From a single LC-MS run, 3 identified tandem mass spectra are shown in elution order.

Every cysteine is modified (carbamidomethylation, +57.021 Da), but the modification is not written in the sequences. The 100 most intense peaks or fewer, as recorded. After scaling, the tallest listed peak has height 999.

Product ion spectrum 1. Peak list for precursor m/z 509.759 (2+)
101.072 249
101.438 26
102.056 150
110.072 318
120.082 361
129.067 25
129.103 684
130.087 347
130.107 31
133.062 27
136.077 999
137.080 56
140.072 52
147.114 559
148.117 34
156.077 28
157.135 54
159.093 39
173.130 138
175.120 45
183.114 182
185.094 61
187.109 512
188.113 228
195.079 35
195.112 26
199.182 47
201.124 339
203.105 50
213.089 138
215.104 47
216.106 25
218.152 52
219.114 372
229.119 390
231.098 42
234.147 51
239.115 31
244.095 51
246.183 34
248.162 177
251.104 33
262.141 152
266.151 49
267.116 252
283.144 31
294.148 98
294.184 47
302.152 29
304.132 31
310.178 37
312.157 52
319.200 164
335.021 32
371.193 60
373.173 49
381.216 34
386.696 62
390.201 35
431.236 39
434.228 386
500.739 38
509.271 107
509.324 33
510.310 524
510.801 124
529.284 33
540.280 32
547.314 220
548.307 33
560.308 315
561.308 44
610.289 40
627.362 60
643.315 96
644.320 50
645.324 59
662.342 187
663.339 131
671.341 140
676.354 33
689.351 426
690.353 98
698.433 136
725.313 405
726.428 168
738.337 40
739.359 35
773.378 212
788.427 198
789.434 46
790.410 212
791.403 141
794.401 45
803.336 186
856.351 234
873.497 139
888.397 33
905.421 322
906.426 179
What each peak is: 101.072 [imm Q], 129.103 [y1-H2O], 130.087 [y1-NH3], 130.107 [y1-H2O iso1], 147.114 [y1], 148.117 [y1 iso1], 201.124 [a2], 229.119 [b2], 248.162 [y2], 319.200 [y3], 386.696 [y7-H2O(2+)], 434.228 [y4], 547.314 [y5], 662.342 [y6], 773.378 [y7-NH3], 888.397 [y8-NH3], 905.421 [y8], 906.426 [y8 iso1]
Putative peptide: LDQDIN(+0.98)ATK (prob. 99%)
Taxon: Homo sapiens
Neutral mass: 1017.503 Da
Probably mixed in: YMDNDYAK [z=2] - 218.152 [y2], 381.216 [y3], 610.289 [y5], 725.313 [y6], 856.351 [y7]

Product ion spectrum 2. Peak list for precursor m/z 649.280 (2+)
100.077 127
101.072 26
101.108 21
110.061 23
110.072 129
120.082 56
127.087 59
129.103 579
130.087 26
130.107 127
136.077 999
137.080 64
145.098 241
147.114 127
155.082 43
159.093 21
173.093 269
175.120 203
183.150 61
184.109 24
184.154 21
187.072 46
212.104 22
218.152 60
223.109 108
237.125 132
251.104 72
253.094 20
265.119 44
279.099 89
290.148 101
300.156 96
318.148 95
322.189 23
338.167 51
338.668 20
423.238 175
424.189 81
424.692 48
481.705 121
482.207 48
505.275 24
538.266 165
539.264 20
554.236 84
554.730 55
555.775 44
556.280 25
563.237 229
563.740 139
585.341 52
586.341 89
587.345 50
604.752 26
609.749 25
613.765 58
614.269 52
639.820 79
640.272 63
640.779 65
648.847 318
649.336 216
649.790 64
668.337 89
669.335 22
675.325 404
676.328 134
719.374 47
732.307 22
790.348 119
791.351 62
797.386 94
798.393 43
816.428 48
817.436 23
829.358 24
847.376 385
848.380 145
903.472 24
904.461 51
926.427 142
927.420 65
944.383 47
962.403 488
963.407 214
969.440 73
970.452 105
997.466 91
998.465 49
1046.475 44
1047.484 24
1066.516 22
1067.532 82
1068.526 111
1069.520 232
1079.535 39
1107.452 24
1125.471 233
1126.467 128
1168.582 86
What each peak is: 110.072 [imm H], 120.082 [imm F], 136.077 [imm Y], 137.080 [imm Y iso1], 145.098 [a2], 155.082 [b2-H2O], 173.093 [b2], 175.120 [y1], 237.125 [int(TY-CO)], 251.104 [int(YD-CO)], 253.094 [int(N(+0.98)H)], 265.119 [int(TY)], 279.099 [int(YD)], 318.148 [b3-H2O], 322.189 [y2], 338.167 [y5(2+)], 338.668 [y5(2+) iso1], 423.238 [y3], 424.189 [y7(2+)], 424.692 [y7(2+) iso1], 481.705 [y8(2+)], 482.207 [y8(2+) iso1], 538.266 [y4], 539.264 [y4 iso1], 554.236 [y9-H2O(2+)], 563.237 [y9(2+)], 563.740 [y9(2+) iso1], 604.752 [y10-H2O(2+)], 613.765 [y10(2+)], 614.269 [y10(2+) iso1], 640.272 [parent-H2O(2+)], 640.779 [parent-H2O(2+) iso1], 675.325 [y5], 676.328 [y5 iso1], 790.348 [y6], 791.351 [y6 iso1], 829.358 [y7-H2O], 847.376 [y7], 848.380 [y7 iso1], 944.383 [y8-H2O], 962.403 [y8], 963.407 [y8 iso1], 1107.452 [y9-H2O], 1125.471 [y9], 1126.467 [y9 iso1]
Putative peptide: ATYDGN(+0.98)HDTFR (prob. 99%)
Neutral mass: 1296.545 Da

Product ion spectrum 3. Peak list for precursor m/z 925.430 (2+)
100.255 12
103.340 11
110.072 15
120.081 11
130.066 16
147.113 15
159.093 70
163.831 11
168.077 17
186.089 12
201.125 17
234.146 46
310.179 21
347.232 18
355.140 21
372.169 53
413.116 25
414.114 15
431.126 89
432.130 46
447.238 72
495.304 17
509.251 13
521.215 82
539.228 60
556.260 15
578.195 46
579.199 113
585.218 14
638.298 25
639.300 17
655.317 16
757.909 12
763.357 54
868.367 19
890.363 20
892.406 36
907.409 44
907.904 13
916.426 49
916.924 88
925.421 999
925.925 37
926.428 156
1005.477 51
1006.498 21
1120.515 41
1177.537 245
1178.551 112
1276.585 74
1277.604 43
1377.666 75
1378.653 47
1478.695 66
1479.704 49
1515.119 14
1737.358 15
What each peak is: 110.072 [imm H], 147.113 [y1], 159.093 [imm W], 168.077 [b2-H2O], 186.089 [b2], 201.125 [int(TV)], 310.179 [y2], 355.140 [b3-NH3], 372.169 [b3], 447.238 [y3], 556.260 [b5-H2O], 655.317 [b6-H2O], 763.357 [y6], 892.406 [y7], 916.426 [parent-H2O(2+)], 916.924 [parent-NH3(2+)], 1005.477 [y8], 1120.515 [y9], 1177.537 [y10], 1276.585 [y11], 1377.666 [y12], 1478.695 [y13], 1479.704 [y13 iso1]
Putative peptide: QGWTTVGDLEGCVHYK (prob. 90%)
Taxon: Homo sapiens
Neutral mass: 1848.845 Da

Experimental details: The biological source of the sample is Homo sapiens. Conditions of this sample: material: cell line. The peptides result from digestion with trypsin. The technique used to fragment the peptides was HCD.